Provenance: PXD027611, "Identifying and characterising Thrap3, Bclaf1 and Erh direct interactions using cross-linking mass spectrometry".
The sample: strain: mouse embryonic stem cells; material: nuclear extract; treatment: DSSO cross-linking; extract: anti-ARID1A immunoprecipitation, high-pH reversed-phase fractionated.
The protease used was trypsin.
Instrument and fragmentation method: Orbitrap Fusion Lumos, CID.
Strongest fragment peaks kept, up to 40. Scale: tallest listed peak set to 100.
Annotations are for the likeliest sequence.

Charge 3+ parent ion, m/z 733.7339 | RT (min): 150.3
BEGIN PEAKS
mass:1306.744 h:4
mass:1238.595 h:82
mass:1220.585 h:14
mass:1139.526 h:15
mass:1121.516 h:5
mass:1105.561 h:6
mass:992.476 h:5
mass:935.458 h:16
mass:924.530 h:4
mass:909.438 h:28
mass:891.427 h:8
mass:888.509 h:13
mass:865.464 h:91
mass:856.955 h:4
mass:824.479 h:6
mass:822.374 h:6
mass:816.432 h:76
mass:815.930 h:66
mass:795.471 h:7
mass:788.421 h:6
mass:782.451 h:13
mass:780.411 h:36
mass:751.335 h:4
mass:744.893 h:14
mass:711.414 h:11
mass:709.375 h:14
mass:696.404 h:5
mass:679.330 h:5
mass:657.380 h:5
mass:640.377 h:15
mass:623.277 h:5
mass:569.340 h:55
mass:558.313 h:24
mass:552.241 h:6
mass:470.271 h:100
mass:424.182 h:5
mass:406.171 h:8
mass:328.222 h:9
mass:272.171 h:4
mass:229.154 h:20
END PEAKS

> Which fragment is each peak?
- 272.171: y2 +PR
- 470.271: y4 +PT
- 569.340: y5 +V
- 640.377: y6 +A
- 711.414: y7 +A
- 782.451: y8 +A
- 824.479: y17²⁺
- 888.509: y18²⁺ +Q
- 424.182: b5
- 552.241: b6 +Q
- 623.277: b7 +A
- 751.335: b8 +Q
- 822.374: b9 +A
- 935.458: b10 +L
- 992.476: b11 +G
- 1105.561: b12 +L
- 406.171: b5-H2O

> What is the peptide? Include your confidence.
(pyro)-QPGSAQAQALGLAQLAAAVPTPR
Reliability: almost certain
Lower-ranked matches: none

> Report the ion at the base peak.
m/z 470.271 is assigned as y4, that is, the last 4 residues (PTPR), charge 1+.

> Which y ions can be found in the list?
y2, y4, y5, y6, y7, y8, y17 and y18.

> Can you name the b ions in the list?
b5, b6, b7, b8, b9, b10, b11 and b12.

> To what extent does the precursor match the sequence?
The theoretical m/z is 733.7342, which gives an error of -0.4 ppm.